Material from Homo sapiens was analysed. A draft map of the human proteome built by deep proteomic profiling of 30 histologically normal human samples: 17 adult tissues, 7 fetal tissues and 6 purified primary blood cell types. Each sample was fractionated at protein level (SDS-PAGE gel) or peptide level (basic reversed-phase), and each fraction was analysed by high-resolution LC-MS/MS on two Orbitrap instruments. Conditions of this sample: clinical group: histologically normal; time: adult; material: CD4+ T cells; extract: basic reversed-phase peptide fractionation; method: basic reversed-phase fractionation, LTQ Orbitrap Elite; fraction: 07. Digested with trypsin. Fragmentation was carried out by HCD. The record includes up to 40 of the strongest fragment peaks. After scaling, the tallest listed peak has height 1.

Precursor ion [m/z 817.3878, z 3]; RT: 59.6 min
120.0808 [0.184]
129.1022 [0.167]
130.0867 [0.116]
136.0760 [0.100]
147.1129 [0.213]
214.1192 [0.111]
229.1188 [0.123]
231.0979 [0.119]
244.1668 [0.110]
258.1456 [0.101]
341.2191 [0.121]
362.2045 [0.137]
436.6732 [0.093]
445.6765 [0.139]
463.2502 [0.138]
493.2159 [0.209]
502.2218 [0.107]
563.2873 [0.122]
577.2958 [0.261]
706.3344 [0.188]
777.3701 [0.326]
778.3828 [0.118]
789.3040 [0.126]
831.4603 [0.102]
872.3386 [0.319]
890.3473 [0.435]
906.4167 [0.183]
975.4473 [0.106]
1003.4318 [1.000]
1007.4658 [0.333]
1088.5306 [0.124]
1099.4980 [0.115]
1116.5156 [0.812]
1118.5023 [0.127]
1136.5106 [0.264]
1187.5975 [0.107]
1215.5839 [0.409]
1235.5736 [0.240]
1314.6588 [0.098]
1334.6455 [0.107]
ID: [+43.0058]-ESREDETLLVVETEAENTSQK
How sure: 99%
Other contenders: -
Modifications: carbamylation on the N-terminus; Formula: C99H164N28O44; Precursor mass error: -1.7 ppm; Protein match: Unconventional myosin-IXb (MYO9B, Q13459); Residues: 1196-1216; Taxon: Homo sapiens
What each peak is:
* 129.1022 = y1-H2O
* 130.0867 = y1-NH3
* 147.1129 = y1
* 229.1188 = internal-VE
* 231.0979 = internal-ET
* 258.1456 = y2-NH3
* 362.2045 = y3
* 436.6732 = b7-H2O 2+
* 445.6765 = b7 2+
* 463.2502 = y4
* 493.2159 = b8-H2O 2+
* 502.2218 = b8 2+
* 577.2958 = y5
* 706.3344 = y6
* 777.3701 = y7
* 789.3040 = b6
* 872.3386 = b7-H2O
* 890.3473 = b7
* 906.4167 = y8
* 1003.4318 = b8
* 1007.4658 = y9
* 1099.4980 = b9-NH3
* 1116.5156 = b9
* 1118.5023 = y10-H2O
* 1136.5106 = y10
* 1187.5975 = a10
* 1215.5839 = b10
* 1235.5736 = y11
* 1314.6588 = b11
* 1334.6455 = y12